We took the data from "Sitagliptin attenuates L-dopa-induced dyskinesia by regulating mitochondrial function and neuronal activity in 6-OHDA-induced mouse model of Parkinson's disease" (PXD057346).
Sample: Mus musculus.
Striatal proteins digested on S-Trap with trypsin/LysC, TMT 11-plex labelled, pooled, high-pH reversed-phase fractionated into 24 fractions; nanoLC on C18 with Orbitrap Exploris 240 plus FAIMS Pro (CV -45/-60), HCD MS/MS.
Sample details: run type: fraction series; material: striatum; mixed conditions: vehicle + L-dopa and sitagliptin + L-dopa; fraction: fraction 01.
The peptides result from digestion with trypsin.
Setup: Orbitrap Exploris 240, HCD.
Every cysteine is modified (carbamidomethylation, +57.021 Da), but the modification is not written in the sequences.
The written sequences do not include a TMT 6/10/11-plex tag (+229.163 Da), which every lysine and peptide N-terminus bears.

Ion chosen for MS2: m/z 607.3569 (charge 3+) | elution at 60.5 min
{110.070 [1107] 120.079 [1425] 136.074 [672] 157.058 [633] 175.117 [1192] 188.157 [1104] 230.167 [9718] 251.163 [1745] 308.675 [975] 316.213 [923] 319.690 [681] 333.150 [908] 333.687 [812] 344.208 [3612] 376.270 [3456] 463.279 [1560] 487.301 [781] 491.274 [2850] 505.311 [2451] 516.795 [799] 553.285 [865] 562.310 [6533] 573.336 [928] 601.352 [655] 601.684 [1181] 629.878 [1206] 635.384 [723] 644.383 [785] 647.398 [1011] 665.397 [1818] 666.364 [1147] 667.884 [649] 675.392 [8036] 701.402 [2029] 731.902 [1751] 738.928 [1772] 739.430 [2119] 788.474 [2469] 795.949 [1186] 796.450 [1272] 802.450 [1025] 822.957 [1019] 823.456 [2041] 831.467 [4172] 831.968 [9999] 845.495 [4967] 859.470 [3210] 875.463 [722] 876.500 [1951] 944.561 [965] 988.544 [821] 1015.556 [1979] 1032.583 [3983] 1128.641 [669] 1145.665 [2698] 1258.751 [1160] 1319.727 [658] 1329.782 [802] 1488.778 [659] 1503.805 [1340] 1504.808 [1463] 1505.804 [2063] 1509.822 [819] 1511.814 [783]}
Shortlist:
1. NFALLGVGTGREK, probability 99%
Modified residues: only the fixed ones; Elemental formula: C76[13C]8H140N20[15N]2O22; Backbone bonds with an ion: 9 of 12; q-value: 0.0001; Protein match: Ubiquitin-like modifier-activating enzyme 6 (Uba6, Q8C7R4)
Interpreted peaks: immonium F (120.079), intact tag (230.167), a1 (316.213), b1 (344.208), y1 (376.270), a2 (463.279), y2-18 (487.301), b2 (491.274), y2 (505.311), y8^2+ (516.795), b3 (562.310), y9^2+ (573.336), precursor-18^3+ (601.352), precursor-17^3+ (601.684), y10^2+ (629.878), y3-17 (644.383), a4 (647.398), y11^2+ (665.397), b4 (675.392), y4-17 (701.402), y12^2+ (738.928), y12^2+ M+1 (739.430), b5 (788.474), y5-17 (802.450), b6 (845.495), y6-17 (859.470), y6 (876.500), b7 (944.561), y8-17 (1015.556), y8 (1032.583), y9-17 (1128.641), y9 (1145.665), y10 (1258.751), y11 (1329.782)